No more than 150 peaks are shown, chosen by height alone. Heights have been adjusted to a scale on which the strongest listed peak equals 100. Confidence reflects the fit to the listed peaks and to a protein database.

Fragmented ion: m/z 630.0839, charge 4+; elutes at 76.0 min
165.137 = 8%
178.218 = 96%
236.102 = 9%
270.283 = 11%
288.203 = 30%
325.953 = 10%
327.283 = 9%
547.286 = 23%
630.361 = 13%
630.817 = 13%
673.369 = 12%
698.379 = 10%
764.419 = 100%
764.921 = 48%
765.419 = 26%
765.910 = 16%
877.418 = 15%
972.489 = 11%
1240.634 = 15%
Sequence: DSLK[+114.0429]SMTLPSYRPAPLVSGDLR [0.60]
Measured neutral mass: 2516.306 Da
Peak annotations:
288.203  y2
547.286  y5
764.419  y14++
764.921  y14++ 13C
765.419  y14++ 13C2
877.418  b7
972.489  b8-H2O

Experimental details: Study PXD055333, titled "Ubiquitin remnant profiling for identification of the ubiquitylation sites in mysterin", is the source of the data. Sample source (organism): Homo sapiens. The study maps ubiquitylation sites in the ubiquitin ligase mysterin by ubiquitin remnant (K-ε-GG) profiling. HEK293T cells transiently expressed FLAG-tagged wild-type mysterin or its RING finger, RZ finger, ATPase, or combined mutants, or an empty mock control, each in duplicate. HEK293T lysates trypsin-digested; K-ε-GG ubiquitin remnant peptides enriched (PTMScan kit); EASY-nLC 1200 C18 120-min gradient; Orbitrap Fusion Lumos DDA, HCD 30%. Sample details: strain: HEK293T; material: cells; extract: K-ε-GG ubiquitin remnant peptide enrichment. The proteins underwent trypsin digestion. The mass spectrometer used was Orbitrap Fusion Lumos, with HCD as the fragmentation method.